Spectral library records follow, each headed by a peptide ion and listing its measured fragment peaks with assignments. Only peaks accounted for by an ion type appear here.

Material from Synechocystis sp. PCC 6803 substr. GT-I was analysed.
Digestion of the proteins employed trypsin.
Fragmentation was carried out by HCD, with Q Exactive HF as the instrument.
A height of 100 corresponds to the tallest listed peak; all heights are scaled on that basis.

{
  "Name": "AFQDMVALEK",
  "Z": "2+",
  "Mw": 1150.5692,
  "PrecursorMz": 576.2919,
  "mz": [84.045, 84.081, 86.097, 101.071, 104.053, 120.081, 129.102, 130.086, 147.113, 185.129, 191.118, 219.113, 243.134, 244.093, 247.074, 258.145, 276.135, 276.156, 302.153, 346.143, 347.172, 375.134, 389.239, 391.161, 417.180, 458.234, 460.276, 462.199, 467.240, 474.202, 532.262, 540.775, 559.345, 690.386, 805.413, 915.459, 916.446, 933.471],
  "RelativeIntensity": [14, 2, 3, 35, 4, 86, 6, 4, 12, 3, 100, 26, 2, 9, 4, 9, 8, 12, 2, 5, 3, 5, 17, 2, 10, 28, 35, 2, 1, 2, 3, 3, 17, 17, 42, 5, 23, 29],
  "annotation": ["immonium E-H2O", "immonium K-NH3", "immonium L/I", "immonium Q", "immonium M", "immonium F", "y1-H2O+", "y1-NH3+", "y1+", "internal AL", "a2+", "b2+", "internal LE", "internal QD", "internal DM", "y2-H2O+", "internal FQ", "y2+", "internal MVA", "internal DMV", "b3+", "internal QDM", "y3+", "internal FQD", "internal DMVA", "y8-H2O++", "y4+", "b4+", "y8++", "internal QDMV", "y9-NH3++", "y9++", "y5+", "y6+", "y7+", "y8-H2O+", "y8-NH3+", "y8+"]
}
Confidence in the match: 99%

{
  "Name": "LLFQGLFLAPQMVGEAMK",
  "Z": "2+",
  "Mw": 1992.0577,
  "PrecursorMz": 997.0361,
  "mz": [199.181, 226.119, 227.176, 261.160, 276.134, 299.171, 318.181, 333.156, 349.191, 357.158, 374.245, 389.219, 431.266, 446.240, 456.228, 502.302, 531.330, 535.254, 542.297, 559.324, 634.325, 642.292, 644.412, 655.383, 672.409, 765.362, 819.476, 990.475, 1061.512, 1174.596, 1321.665, 1434.749, 1491.769, 1619.818],
  "RelativeIntensity": [14, 5, 22, 5, 16, 8, 6, 8, 5, 5, 7, 4, 9, 11, 5, 5, 5, 23, 12, 11, 9, 5, 6, 6, 6, 9, 7, 100, 63, 38, 42, 9, 29, 4],
  "annotation": ["a2+", "internal PQ", "b2+", "internal LF", "internal FQ", "internal QGL", "internal GLF", "internal FQG", "y3+", "internal PQM", "b3+", "internal LFQ", "internal GLFL", "internal LFQG", "internal PQMV", "b4+", "a5+", "y5+", "b5-NH3+", "b5+", "y6+", "internal PQMVGE", "a6+", "b6-NH3+", "b6+", "y7+", "b7+", "y9+", "y10+", "y11+", "y12+", "y13+", "y14+", "y15+"]
}
Confidence in the match: 99%